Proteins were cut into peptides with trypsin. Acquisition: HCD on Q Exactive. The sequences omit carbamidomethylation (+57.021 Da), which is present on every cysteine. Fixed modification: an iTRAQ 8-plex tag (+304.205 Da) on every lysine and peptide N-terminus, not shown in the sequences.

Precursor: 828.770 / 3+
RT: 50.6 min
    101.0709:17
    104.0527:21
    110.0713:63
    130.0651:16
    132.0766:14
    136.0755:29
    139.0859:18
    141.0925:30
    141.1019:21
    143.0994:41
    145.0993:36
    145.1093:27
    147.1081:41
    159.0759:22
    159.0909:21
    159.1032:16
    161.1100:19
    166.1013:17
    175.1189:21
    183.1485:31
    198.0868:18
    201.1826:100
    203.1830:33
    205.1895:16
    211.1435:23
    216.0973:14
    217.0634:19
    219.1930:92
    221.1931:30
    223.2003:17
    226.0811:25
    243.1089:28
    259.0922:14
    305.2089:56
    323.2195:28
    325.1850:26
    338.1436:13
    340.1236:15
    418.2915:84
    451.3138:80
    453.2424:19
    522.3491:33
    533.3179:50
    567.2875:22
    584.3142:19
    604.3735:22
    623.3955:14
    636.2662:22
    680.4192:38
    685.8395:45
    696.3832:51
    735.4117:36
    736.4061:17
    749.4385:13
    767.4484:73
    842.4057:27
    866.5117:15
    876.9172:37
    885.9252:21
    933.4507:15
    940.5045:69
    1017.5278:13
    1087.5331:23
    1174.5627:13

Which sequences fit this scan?
LDYMIM[Oxidation]SAGTGGTVSGTAK
ID confidence: 0.98

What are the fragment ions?
Imm-M 104.05; Imm-Y 136.08; int(SAG-H2O) 198.09; int(SAG) 216.10; intact tag 305.21; b1+ 418.29; y1+ 451.31; y2+ 522.35; b2+ 533.32; y3+ 623.40; y4+ 680.42; b3+ 696.38; y5-H2O+ 749.44; y5+ 767.45; y6+ 866.51; b5+ 940.50; b6+ 1087.53; b7+ 1174.56

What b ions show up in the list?
b1, b2, b3, b5, b6 and b7.

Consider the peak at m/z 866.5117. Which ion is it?
m/z 866.5117 is assigned as y6+, that is, the last 6 residues (VSGTAK), charge 1+.

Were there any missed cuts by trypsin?
None.

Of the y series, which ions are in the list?
y1, y2, y3, y4, y5 and y6.